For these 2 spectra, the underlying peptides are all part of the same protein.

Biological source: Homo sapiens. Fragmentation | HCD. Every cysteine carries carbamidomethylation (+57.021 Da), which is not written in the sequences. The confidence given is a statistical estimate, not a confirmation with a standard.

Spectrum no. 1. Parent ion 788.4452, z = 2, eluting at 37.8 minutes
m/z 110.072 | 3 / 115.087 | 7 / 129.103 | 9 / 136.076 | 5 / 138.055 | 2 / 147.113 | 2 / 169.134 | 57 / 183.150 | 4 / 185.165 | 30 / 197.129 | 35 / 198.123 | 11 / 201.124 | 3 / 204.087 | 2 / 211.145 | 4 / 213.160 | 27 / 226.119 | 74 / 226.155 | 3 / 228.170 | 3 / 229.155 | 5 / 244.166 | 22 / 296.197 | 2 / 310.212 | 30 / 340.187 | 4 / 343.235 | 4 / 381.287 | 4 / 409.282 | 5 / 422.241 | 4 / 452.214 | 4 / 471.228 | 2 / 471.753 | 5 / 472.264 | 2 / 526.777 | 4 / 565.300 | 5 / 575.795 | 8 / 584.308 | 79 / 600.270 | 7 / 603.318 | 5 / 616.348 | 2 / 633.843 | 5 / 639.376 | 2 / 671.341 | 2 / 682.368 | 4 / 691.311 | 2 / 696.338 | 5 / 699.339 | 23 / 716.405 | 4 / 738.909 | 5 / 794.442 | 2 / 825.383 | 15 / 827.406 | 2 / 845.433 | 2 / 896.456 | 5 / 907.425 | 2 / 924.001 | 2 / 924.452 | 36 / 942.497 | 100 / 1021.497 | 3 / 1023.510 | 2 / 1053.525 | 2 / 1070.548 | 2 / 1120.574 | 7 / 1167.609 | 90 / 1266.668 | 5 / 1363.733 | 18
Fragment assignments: y1 (147.11), y2 (244.17), y3 (343.24), y5 (603.32), y6 (716.41), y8 (942.50), y8²⁺ (471.75), y9 (1070.55), y10 (1167.61), y10²⁺ (584.31), y11 (1266.67), y11²⁺ (633.84), y12 (1363.73), y12²⁺ (682.37), y13²⁺ (738.91), b2 (213.16), b3 (310.21), b4 (409.28), y1-H2O (129.10), y2-H2O (226.16), y9-NH3 (1053.53), y9-H2O²⁺ (526.78), y10-NH3²⁺ (575.80), a2 (185.17), a4 (381.29), internal PV-CO (169.13), internal LP-CO (183.15), internal PV (197.13), internal PQ-CO (198.12), internal LP (211.15), internal PQ (226.12), internal PEI (340.19), internal PVPQ (422.24), internal PQPE (452.21), internal PEIM (471.23), internal PQPEI (565.30), internal PEIME (600.27), internal PQPEIM (696.34), internal PEIMEV (699.34)
Best candidate: VLPVPQPEIMEVPK, 99%

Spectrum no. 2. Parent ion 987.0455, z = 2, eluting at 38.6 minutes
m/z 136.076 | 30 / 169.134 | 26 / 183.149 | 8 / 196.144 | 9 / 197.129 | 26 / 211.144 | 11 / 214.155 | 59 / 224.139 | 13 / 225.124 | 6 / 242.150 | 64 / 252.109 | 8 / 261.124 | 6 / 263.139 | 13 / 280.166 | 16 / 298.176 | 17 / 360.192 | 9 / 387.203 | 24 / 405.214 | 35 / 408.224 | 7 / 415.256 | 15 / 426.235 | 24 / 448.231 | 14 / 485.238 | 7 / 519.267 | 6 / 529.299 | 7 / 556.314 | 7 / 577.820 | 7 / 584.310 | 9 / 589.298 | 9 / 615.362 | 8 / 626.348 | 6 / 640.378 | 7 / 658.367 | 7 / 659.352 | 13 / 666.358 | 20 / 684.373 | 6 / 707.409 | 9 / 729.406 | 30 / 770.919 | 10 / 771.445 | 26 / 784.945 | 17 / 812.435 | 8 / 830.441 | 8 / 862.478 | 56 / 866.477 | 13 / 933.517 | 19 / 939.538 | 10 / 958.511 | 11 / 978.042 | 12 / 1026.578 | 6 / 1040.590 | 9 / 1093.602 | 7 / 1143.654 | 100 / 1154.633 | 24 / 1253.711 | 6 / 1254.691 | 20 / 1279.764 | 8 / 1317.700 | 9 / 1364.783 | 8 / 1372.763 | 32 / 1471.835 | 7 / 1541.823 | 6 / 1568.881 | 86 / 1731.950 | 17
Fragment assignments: y4 (415.26), y5 (529.30), y6 (666.36), y8 (862.48), y9 (933.52), y11 (1143.65), y13 (1372.76), y14 (1471.84), y15 (1568.88), y15²⁺ (784.95), y16 (1731.95), y16²⁺ (866.48), b2 (242.15), b3 (405.21), b7 (830.44), y12-H2O (1253.71), y12-NH3 (1254.69), b2-H2O (224.14), b2-NH3 (225.12), b3-H2O (387.20), b4-NH3 (485.24), b5-NH3 (584.31), b6-H2O (684.37), b7-H2O (812.44), b10-H2O (1093.60), b14-NH3 (1541.82), b14-H2O²⁺ (770.92), a2 (214.16), parent-H2O²⁺ (978.04), internal PV-CO (169.13), internal PL-CO (183.15), internal PV (197.13), internal PL (211.14), internal HN (252.11), internal YP (261.12), internal PVT-H2O (280.17), internal PVT (298.18), internal YPV (360.19), internal PVTQ (426.24), internal PVHN (448.23), internal PLAPVH (615.36), internal PVHNPI (658.37), imm. Y (136.08)
Best candidate: QIYPVTQPLAPVHNPISV, 99%

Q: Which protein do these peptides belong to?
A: Beta-casein (CSN2, P05814).

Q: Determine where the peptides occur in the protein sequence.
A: VLPVPQPEIMEVPK (90-103), QIYPVTQPLAPVHNPISV (209-226).

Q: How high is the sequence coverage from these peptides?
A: 14%, that is 32 of 226 residues.